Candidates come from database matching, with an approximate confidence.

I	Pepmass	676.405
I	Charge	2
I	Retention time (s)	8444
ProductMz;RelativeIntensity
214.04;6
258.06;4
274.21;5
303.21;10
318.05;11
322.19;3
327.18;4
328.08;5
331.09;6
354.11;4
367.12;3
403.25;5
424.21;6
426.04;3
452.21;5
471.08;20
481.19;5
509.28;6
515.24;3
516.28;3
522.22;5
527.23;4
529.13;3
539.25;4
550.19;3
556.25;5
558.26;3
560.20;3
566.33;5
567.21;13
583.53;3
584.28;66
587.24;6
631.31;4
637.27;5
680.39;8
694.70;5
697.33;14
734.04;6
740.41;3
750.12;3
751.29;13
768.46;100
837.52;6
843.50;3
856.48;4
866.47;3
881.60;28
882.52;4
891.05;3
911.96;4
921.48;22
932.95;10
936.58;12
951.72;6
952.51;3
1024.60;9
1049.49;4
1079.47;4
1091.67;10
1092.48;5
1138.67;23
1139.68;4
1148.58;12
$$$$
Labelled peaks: 303.21 is y3 +VGK | 768.46 is y8 | 881.60 is y9 +I | 1024.60 is y10 +E(+14.02) | 1138.67 is y11 +N | 214.04 is b2 +NV | 328.08 is b3 +N | 471.08 is b4 +E(+14.02) | 697.33 is b6 +IL | 936.58 is b9 +APA | 1049.49 is b10 +L | 1148.58 is b11 +V | 567.21 is b5-NH3 | 680.39 is b6-NH3 | 556.25 is a5 | 740.41 is a7 | 584.28 is y6 or b5 | 751.29 is b7-NH3 or y8-NH3 | 882.52 is y9 isotope | 1139.68 is y11 isotope
Peptide: NVNE(+14.02)ILAPALVGK, probability 90%
Modified residues: methylation on E4
Share of listed intensity explained: 62%
Backbone bonds with an ion: 8 of 12
Neutral mass: 1350.795 Da
Residues the ladder does not order: N1-V2, A7-A9, G12-K13

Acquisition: The sample material stems from Leishmania donovani. Experimental condition: strain: HU3; material: promastigote cells; time: mid-logarithmic growth phase; medium: RPMI with 10% fetal bovine serum and hemin. For digestion, trypsin was used. Instrument = LTQ Orbitrap Velos. MS2 resolution: low (0.5 m/z tolerance).